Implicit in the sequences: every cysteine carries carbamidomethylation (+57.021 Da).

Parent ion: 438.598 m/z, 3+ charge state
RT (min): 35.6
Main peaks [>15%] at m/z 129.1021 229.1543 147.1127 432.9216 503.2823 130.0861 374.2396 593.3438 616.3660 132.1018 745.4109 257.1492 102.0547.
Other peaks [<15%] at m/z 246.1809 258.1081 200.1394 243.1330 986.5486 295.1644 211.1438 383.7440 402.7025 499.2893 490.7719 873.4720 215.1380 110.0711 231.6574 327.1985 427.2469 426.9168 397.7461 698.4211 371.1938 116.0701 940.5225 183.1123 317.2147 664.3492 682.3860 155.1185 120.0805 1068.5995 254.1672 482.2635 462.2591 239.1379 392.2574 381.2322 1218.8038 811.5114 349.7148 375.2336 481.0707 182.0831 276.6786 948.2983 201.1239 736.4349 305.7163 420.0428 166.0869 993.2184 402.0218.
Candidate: KAKLQELEGAVK
Reliability: 0.99
Molecular formula: C58H104N16O18
Backbone bonds with an ion: 11 of 11
Protein match: Myosin-10 (MYH10, P35580)
Position in protein: 1798-1809
Organism: Homo sapiens
Assignments:
* 102.0547 = immonium E
* 129.1021 = y1-H2O+
* 130.0861 = y1-NH3+
* 147.1127 = y1+
* 183.1123 = b2-NH3+
* 200.1394 = b2+
* 215.1380 = EL-CO internal
* 229.1543 = y2-NH3+
* 243.1330 = EL internal
* 246.1809 = y2+
* 258.1081 = QE internal
* 276.6786 = b5-NH3++
* 317.2147 = y3+
* 349.7148 = b6++
* 371.1938 = LQE internal
* 374.2396 = y4+
* 397.7461 = b7-NH3++
* 432.9216 = prec-NH3+++
* 462.2591 = b8-NH3++
* 490.7719 = b9-NH3++
* 499.2893 = b9++
* 503.2823 = y5+
* 593.3438 = y11++
* 616.3660 = y6+
* 698.4211 = b6+
* 745.4109 = y7+
* 811.5114 = b7+
* 873.4720 = y8+
* 986.5486 = y9+
* 1068.5995 = b10+

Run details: The sample was sourced from Homo sapiens. MS/MS fragmentation: HCD.